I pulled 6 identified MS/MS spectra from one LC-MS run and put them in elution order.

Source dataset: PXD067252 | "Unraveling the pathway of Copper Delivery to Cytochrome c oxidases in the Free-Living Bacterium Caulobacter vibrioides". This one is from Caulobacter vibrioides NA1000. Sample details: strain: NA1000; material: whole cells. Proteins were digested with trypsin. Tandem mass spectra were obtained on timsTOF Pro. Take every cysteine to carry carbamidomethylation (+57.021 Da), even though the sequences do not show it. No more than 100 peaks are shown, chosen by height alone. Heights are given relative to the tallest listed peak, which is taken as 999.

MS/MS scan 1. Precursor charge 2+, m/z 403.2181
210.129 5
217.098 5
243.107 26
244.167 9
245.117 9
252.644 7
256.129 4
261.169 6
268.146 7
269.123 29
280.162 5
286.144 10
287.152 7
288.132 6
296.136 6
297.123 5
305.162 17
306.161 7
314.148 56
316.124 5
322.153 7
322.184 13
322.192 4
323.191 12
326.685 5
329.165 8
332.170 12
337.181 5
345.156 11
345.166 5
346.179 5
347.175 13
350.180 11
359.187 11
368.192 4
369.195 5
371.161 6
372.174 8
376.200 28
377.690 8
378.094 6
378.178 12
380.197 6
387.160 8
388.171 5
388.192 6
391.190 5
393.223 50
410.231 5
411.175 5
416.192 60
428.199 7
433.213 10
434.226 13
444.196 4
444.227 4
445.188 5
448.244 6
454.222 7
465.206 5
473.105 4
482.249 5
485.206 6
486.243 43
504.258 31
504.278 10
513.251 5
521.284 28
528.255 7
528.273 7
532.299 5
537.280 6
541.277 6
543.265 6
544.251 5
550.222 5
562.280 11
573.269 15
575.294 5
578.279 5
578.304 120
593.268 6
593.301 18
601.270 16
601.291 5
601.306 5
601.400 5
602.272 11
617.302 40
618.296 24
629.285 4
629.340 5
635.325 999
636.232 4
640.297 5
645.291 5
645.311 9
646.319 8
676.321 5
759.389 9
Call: GIGGQAFR (firm)
Annotated peaks:
| m/z | ion |
|---|---|
| 635.325 | y6 |
| 578.304 | y5 |
| 393.223 | y3 |
| 504.258 | y4-NH3 |
| 376.200 | y3-NH3 |
| 521.284 | y4 |
| 243.107 | GGQ internal |
| 618.296 | y6-NH3 |
| 305.162 | y2-NH3 |
| 322.184 | y2 |

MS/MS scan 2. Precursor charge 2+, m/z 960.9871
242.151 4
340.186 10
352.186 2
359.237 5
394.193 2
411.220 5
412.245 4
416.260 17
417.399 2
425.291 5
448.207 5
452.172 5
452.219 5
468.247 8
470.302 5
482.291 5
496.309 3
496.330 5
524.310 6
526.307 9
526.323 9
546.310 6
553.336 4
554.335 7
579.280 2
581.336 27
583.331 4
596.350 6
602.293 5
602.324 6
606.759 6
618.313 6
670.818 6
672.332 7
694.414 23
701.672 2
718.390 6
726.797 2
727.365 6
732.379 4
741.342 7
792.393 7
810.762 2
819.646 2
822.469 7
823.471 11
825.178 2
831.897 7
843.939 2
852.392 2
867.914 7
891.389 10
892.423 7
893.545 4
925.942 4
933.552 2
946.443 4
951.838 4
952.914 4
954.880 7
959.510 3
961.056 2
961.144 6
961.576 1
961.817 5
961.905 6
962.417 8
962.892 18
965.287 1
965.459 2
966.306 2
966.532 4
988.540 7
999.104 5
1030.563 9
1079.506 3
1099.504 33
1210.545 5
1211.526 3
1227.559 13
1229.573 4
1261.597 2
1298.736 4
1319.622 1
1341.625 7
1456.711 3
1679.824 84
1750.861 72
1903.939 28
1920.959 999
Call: AVAPELIQHACEGEGLAR (good)
Annotated peaks:
| m/z | ion |
|---|---|
| 1920.959 | p |
| 1679.824 | y15 |
| 1750.861 | y16 |
| 1099.504 | y10 |
| 581.336 | b6 |
| 694.414 | b7 |
| 416.260 | y4 |
| 1227.559 | y11 |
| 340.186 | PEL internal |
| 891.389 | y8 |
| 1030.563 | b10 |
| 468.247 | b5 |
| 831.897 | y15-NH3²⁺ |
| 822.469 | b8 |
| 670.818 | y12²⁺ |
| 718.390 | PELIQH internal |
| 727.365 | y13²⁺ |
| 602.324 | y6 |
| 359.237 | y3 |
| 1210.545 | y11-NH3 |
| 242.151 | b3 |
| 553.336 | a6 |
| 1319.622 | b12 |

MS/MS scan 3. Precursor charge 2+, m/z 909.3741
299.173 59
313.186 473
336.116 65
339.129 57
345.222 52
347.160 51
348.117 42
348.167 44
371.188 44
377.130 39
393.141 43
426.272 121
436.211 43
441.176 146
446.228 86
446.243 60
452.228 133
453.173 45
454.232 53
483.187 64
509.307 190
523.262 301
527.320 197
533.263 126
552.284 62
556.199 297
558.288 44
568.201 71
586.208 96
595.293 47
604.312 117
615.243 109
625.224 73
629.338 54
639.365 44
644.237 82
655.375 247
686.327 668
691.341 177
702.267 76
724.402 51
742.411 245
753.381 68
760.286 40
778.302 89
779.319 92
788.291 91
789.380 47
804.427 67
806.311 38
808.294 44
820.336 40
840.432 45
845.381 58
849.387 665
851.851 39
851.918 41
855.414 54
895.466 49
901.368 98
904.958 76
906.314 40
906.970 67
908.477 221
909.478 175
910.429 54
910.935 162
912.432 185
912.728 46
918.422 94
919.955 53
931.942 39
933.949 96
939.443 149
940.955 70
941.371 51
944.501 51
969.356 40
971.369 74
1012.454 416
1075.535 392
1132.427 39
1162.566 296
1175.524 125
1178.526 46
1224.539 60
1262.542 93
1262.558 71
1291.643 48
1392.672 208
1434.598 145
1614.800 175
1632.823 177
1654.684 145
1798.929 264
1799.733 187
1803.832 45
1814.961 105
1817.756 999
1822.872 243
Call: YGYGDSYYYYANYR (firm)
Annotated peaks:
| m/z | ion |
|---|---|
| 1817.756 | p |
| 686.327 | y5 |
| 849.387 | y6 |
| 1012.454 | y7 |
| 523.262 | y4 |
| 556.199 | b5 |
| 441.176 | b4 |
| 1434.598 | y11 |
| 1654.684 | y13 |
| 452.228 | y3 |
| 1175.524 | y8 |
| 1262.542 | y9 |
| 788.291 | b7-H2O |
| 778.302 | a7 |
| 625.224 | b6-H2O |
| 941.371 | a8 |
| 393.141 | GYGD internal |
| 969.356 | b8 |
| 1132.427 | b9 |
| 806.311 | b7 |

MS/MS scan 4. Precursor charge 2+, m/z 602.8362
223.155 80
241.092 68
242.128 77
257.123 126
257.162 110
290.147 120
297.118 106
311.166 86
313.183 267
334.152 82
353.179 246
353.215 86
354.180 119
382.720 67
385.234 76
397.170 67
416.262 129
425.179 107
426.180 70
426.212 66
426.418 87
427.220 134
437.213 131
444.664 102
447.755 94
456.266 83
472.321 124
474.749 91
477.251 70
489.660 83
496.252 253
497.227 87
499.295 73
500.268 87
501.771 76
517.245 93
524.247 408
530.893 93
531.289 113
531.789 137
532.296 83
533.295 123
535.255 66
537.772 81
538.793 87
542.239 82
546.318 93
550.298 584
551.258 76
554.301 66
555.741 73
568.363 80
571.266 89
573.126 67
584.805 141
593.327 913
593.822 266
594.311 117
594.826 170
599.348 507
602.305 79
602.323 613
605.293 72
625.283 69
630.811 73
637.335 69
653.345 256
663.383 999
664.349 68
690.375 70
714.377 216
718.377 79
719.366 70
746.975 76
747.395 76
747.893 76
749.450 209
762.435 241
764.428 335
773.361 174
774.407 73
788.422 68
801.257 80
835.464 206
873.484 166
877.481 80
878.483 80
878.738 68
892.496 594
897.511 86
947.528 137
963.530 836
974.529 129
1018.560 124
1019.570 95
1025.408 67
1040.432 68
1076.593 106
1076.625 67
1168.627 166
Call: QLAGAYEALIR (firm)
Annotated peaks:
| m/z | ion |
|---|---|
| 963.530 | y9 |
| 892.496 | y8 |
| 764.428 | y6 |
| 313.183 | b3 |
| 353.179 | b4-NH3 |
| 835.464 | y7 |
| 472.321 | y4 |
| 354.180 | b4-NH3 13C |
| 747.395 | y6-NH3 |
| 382.720 | y6²⁺ |
| 1076.625 | y10 |

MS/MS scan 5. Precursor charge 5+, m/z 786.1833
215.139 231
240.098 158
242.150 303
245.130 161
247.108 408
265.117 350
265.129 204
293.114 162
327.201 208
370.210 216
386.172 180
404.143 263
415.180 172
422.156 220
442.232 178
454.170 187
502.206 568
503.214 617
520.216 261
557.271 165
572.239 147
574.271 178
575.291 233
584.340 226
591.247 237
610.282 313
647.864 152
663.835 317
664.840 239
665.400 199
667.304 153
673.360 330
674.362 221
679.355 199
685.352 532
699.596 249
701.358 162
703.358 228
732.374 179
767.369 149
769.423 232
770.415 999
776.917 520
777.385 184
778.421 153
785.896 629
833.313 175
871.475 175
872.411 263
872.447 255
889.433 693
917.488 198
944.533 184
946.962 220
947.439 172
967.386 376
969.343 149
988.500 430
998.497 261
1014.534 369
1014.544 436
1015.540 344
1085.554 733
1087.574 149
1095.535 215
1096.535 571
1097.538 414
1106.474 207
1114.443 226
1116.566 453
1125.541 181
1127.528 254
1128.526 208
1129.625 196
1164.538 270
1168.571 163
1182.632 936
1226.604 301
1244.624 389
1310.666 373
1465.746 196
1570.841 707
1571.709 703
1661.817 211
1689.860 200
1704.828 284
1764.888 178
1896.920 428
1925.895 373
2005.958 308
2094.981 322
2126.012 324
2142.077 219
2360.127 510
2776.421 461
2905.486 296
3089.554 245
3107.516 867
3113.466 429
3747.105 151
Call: EYEVADIDSETGDPIKRPATSADHFPAPFPNEIAAR (good)
Annotated peaks:
| m/z | ion |
|---|---|
| 770.415 | y7 |
| 1182.632 | y11 |
| 3107.516 | y29 |
| 1085.554 | y10 |
| 503.214 | b4-H2O |
| 2776.421 | y26 |
| 1014.534 | y9 |
| 265.117 | a2 |
| 1015.540 | y9 13C |
| 673.360 | y6 |
| 2905.486 | y27 |
| 1164.538 | b22-H2O²⁺ |
| 404.143 | b3-H2O |
| 3089.554 | y29-H2O |
| 674.362 | y6 13C |
| 422.156 | b3 |
| 917.488 | y8 |
| 415.180 | EVAD internal |
| 293.114 | b2 |
Apparently also in the isolation window: TIIQQVNAELTGER [z=2] - b2 215.139, b5 584.340, y8 889.433, y9 988.500, y10 1116.566, y11 1244.624

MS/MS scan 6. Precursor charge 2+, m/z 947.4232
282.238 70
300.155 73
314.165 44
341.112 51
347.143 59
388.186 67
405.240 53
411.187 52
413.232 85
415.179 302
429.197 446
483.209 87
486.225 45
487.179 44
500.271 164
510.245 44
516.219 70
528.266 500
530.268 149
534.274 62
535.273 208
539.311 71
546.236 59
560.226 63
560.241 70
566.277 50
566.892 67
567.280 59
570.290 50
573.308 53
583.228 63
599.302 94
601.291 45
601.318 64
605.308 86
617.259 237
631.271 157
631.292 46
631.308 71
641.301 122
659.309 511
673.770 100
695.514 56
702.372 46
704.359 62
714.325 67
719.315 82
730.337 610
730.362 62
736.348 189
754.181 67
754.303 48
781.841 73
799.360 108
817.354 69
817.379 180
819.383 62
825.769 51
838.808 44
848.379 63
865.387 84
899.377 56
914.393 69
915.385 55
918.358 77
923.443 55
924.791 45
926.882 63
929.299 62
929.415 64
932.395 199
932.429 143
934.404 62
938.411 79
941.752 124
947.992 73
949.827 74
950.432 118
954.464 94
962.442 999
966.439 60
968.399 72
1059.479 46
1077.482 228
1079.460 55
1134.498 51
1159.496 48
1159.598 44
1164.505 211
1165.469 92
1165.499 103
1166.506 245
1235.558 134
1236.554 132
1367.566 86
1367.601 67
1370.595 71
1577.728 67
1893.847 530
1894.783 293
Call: AELDVMASDPEMAEMVR (firm)
Annotated peaks:
| m/z | ion |
|---|---|
| 962.442 | y8 |
| 730.337 | b7 |
| 1893.847 | p |
| 659.309 | b6 |
| 528.266 | b5 |
| 429.197 | b4 |
| 1077.482 | y9 |
| 1164.505 | y10 |
| 932.395 | b9 |
| 736.348 | y6 |
| 817.379 | b8 |
| 500.271 | a5 |
| 1235.558 | y11 |
| 1236.554 | y11 13C |
| 641.301 | b6-H2O |
| 799.360 | b8-H2O |
| 1165.499 | y10 13C |
| 605.308 | y5 |
| 865.387 | y7 |
| 719.315 | y6-NH3 |
| 938.411 | p-H2O²⁺ |
| 781.841 | y14-H2O²⁺ |
| 631.308 | a6 |
| 914.393 | b9-H2O |
| 848.379 | y7-NH3 |
| 534.274 | y4 |
| 411.187 | b4-H2O |
| 1059.479 | y9-H2O |